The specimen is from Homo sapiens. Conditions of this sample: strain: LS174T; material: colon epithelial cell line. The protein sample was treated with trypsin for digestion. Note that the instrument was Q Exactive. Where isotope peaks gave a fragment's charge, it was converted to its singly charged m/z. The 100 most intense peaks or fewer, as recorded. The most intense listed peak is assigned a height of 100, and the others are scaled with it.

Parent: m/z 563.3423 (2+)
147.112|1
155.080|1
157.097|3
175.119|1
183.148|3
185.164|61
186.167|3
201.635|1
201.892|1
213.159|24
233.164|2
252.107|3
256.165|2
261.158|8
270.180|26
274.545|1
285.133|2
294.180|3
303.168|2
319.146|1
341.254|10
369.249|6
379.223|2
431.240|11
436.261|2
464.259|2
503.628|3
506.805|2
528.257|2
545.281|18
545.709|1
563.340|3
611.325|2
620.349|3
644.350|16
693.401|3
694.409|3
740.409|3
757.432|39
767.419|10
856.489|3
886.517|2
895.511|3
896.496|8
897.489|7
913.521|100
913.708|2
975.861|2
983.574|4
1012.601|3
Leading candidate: LVGVLVNHFK
ID confidence: 0.99
PTMs: none
Formula: C54H88N14O12
Cleavages seen: 9 of 9
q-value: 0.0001
Precursor neutral mass: 1124.670 Da
Peptide ends: one end was not made by the enzyme
Order taken from the database: none
Fragment assignments: y1 = 147.112, int. VG = 157.097, a2 = 185.164, a2 isotope = 186.167, b2 = 213.159, int. NH = 252.107, int. VGV = 256.165, b3 = 270.180, int. HF = 285.133, y2 = 294.180, a4 = 341.254, b4 = 369.249, y6^2+ = 379.223, y3 = 431.240, int. LVNH = 464.259, y9^2+ = 506.805, y4-17 = 528.257, y4 = 545.281, precursor^2+ = 563.340, y5 = 644.350, y6-17 = 740.409, y6 = 757.432, y8-17 = 896.496, y8 = 913.521, y9 = 1012.601